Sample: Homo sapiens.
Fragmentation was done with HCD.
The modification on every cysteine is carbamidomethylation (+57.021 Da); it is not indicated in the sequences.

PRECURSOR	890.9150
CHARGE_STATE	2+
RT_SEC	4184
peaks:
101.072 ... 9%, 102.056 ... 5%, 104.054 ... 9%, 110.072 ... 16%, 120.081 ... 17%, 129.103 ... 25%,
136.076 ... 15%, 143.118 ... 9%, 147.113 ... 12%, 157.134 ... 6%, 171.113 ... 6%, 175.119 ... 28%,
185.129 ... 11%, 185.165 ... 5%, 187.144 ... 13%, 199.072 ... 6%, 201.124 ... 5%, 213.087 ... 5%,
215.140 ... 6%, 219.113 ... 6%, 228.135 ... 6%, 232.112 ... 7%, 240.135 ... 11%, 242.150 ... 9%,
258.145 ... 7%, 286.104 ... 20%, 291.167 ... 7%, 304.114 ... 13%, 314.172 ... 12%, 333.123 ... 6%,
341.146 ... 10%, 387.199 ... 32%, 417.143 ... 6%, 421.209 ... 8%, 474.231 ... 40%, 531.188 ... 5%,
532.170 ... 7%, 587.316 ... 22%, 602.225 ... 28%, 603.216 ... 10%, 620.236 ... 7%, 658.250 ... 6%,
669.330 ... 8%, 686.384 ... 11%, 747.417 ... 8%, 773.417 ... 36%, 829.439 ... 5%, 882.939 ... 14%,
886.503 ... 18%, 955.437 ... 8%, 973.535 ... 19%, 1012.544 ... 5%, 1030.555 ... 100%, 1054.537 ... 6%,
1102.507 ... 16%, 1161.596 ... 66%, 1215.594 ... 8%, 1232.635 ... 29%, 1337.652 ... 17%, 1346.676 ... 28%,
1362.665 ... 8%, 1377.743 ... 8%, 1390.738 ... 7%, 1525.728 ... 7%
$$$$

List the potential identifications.
1. Q[+0.9840]SSMNAMGSLSVLSPDR (confidence 99%)

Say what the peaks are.
175.119 is y(1) +R, 387.199 is y(3) +PD, 474.231 is y(4) +S, 587.316 is y(5) +L, 686.384 is y(6) +V, 773.417 is y(7) +S, 886.503 is y(8) +L, 973.535 is y(9) +S, 1030.555 is y(10) +G, 1161.596 is y(11) +M, 1232.635 is y(12) +A, 1346.676 is y(13) +N, 304.114 is b(3) +Q[+0.9840]SS, 620.236 is b(6) +MNA, 1012.544 is y(10)-H2O, 199.072 is b(2)-H2O, 286.104 is b(3)-H2O, 417.143 is b(4)-H2O, 531.188 is b(5)-H2O, 532.170 is b(5)-NH3, 602.225 is b(6)-H2O, 102.056 is a(1), 201.124 is int. SL, 213.087 is int. PD, 240.135 is int. GSL-H2O, 258.145 is int. GSL, 333.123 is int. SMN, 104.054 is Imm-M

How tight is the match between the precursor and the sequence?
A theoretical m/z of 890.9138 puts the error at +1.3 ppm.

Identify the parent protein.
Stalled ribosome sensor GCN1 (GCN1, Q92616), residues 721 to 737.